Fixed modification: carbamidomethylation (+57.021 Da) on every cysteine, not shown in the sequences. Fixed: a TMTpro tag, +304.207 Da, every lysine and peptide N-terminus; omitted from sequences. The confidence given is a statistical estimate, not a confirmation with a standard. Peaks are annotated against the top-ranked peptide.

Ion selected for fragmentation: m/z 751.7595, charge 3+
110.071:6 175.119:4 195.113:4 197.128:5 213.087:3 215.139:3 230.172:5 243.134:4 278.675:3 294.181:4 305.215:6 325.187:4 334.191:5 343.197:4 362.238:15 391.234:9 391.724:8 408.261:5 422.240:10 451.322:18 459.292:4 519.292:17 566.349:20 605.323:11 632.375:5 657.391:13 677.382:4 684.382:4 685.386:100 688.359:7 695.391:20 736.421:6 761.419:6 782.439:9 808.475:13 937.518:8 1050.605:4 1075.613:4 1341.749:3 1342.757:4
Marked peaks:
451.322 → y1
566.349 → y2
695.391 → y3
808.475 → y4
937.518 → y5
1050.605 → y6
736.421 → y10 2+
362.238 → b1
459.292 → b2
685.386 → b4
782.439 → b5
1075.613 → b8
677.382 → y3-H2O
657.391 → a4
195.113 → int(PP)
197.128 → int(PV)
215.139 → int(LE-CO)
243.134 → int(LE)
294.181 → int(PPV)
325.187 → int(PVQ)
391.234 → int(PPPV)
422.240 → int(PPVQ)
519.292 → int(PPPVQ)
632.375 → int(PPPVQL)
305.215 → whole tag
Best match: GPPEPPPVQLELEDK
Est. probability: 0.99
Molecular formula: C90[13C]14H167N19[15N]4O31; Precursor mass error: +0.8 ppm; Share of listed intensity explained: 80%; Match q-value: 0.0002; Protein match: Probable ATP-dependent RNA helicase DHX37 (DHX37, Q8IY37); Location: 23-37; Measured neutral mass: 2252.257 Da

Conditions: Source organism: Homo sapiens. Experimental condition: material: cells. Digestion was done with trypsin. Fragmentation used: HCD.